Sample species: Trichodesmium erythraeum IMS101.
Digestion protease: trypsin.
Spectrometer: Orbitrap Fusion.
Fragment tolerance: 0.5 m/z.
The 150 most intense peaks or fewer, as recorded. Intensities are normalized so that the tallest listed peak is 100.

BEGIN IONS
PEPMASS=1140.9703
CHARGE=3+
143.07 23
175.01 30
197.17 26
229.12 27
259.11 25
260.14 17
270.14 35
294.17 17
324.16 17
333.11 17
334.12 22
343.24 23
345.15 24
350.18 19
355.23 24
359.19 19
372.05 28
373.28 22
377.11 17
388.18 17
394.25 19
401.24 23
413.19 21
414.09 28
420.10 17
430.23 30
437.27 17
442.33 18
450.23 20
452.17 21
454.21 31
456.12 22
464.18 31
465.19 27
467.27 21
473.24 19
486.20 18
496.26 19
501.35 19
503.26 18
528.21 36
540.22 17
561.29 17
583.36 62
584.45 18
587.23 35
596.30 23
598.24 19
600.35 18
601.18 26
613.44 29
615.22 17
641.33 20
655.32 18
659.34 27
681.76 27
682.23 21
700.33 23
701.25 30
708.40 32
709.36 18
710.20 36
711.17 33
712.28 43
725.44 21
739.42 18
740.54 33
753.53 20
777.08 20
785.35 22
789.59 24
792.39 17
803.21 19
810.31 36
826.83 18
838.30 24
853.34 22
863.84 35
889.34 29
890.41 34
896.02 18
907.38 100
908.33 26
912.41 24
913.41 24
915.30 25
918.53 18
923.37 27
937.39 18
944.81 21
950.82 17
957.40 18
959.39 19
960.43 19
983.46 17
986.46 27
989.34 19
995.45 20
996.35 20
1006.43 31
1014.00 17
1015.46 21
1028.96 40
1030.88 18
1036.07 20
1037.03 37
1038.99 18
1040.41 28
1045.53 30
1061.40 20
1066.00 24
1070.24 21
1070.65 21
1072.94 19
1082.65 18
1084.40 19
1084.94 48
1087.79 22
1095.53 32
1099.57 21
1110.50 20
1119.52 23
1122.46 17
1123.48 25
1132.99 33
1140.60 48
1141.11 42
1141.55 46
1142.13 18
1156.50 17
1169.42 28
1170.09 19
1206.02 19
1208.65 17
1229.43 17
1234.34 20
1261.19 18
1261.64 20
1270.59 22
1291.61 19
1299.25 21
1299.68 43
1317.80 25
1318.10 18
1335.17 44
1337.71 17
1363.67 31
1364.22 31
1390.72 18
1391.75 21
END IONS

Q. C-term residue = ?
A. It is lysine (K).

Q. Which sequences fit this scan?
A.
* IGVEEIIAGISHERPNLDWLPAADQLPLLLK: highly likely, 90%

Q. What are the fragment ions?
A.
- 486.20: y4
- 583.36: y5
- 1291.61: y12
- 1037.03: y18++
- 1170.09: y20++
- 1390.72: y25++
- 270.14: b3
- 528.21: b5
- 641.33: b6
- 995.45: b10
- 1082.65: b11
- 915.30: b17++
- 1206.02: b22++
- 1363.67: b25++
- 143.07: a2
- 584.45: y5 iso1

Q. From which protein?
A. DUF4384 domain-containing protein (Tery_1104, Q116V5), residues 211 to 241.

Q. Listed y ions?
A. y4, y5, y12, y18, y20 and y25.

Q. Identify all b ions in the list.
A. b3, b5, b6, b10, b11, b17, b22 and b25.